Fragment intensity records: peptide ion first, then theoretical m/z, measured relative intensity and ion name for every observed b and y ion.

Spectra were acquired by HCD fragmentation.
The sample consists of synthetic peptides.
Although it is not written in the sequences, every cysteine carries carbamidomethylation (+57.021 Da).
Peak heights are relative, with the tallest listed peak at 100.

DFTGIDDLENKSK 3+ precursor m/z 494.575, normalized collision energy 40
-----
147.113 ... 90 y1
234.145 ... 70 y2
238.645 ... 4 y4^2
263.103 ... 55 b2
303.166 ... 4 y5^2
359.708 ... 14 y6^2
362.240 ... 44 y3
364.150 ... 9 b3
417.222 ... 10 y7^2
474.735 ... 19 y8^2
476.283 ... 78 y4
531.277 ... 11 y9^2
559.788 ... 17 y10^2
605.325 ... 80 y5
610.312 ... 8 y11^2
718.409 ... 45 y6
833.436 ... 43 y7
948.463 ... 100 y8
1061.547 ... 5 y9
1118.569 ... 6 y10
-----

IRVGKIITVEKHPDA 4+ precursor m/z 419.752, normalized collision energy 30
-----
205.082 ... 14 y2
270.192 ... 20 b2
277.692 ... 12 b5^2
284.148 ... 2 y5^2
294.536 ... 2 b8^3
302.135 ... 91 y3
334.234 ... 52 b6^2
369.261 ... 5 b3
374.877 ... 2 y10^3
390.776 ... 30 b7^2
398.203 ... 10 y7^2
426.282 ... 25 b4
439.194 ... 16 y4
441.300 ... 42 b8^2
448.727 ... 32 y8^2
458.958 ... 28 b12^3
490.834 ... 8 b9^2
505.269 ... 26 y9^2
521.639 ... 5 y14^3
529.651 ... 22 b14^3
554.377 ... 100 b5
561.811 ... 8 y10^2
567.289 ... 19 y5
619.403 ... 9 b11^2
667.461 ... 33 b6
687.933 ... 3 b12^2
696.331 ... 33 y6
780.545 ... 4 b7
795.400 ... 16 y7
896.447 ... 16 y8
1109.704 ... 3 b10
-----

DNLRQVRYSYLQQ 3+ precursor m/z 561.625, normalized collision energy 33
-----
147.076 ... 88 y1
230.077 ... 3 b2
275.135 ... 4 y2
441.749 ... 5 b7^2
499.262 ... 2 b4
523.281 ... 2 b8^2
566.797 ... 21 b9^2
648.328 ... 100 b10^2
704.870 ... 92 b11^2
768.900 ... 71 b12^2
-----

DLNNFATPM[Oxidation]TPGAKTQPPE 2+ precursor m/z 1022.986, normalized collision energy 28
-----
148.060 ... 1 y1
229.118 ... 3 b2
245.113 ... 15 y2
342.166 ... 100 y3
343.161 ... 7 b3
457.204 ... 5 b4
604.273 ... 12 b5
635.311 ... 4 y12^2
675.310 ... 3 b6
685.835 ... 3 y13^2
699.367 ... 5 y6
776.357 ... 11 b7
852.406 ... 3 b16^2
924.479 ... 18 y9
1025.526 ... 5 y10
1269.614 ... 33 y12
1370.662 ... 5 y13
1441.699 ... 5 y14
1703.806 ... 3 b16
-----

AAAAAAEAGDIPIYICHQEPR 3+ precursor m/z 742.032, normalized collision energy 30
-----
143.081 ... 52 b2
175.119 ... 7 y1
214.119 ... 100 b3
272.172 ... 47 y2
285.156 ... 74 b4
356.193 ... 43 b5
401.214 ... 3 y3
427.230 ... 14 b6
529.273 ... 14 y4
551.759 ... 15 y8^2
556.273 ... 14 b7
627.310 ... 4 b8
656.827 ... 85 y10^2
666.332 ... 16 y5
713.369 ... 16 y11^2
799.393 ... 19 y13^2
826.362 ... 36 y6
834.912 ... 18 y14^2
899.433 ... 12 y15^2
934.952 ... 16 y16^2
939.447 ... 26 y7
970.470 ... 8 y17^2
1005.989 ... 3 y18^2
1041.507 ... 6 y19^2
1102.510 ... 33 y8
1215.594 ... 4 y9
1312.647 ... 91 y10
-----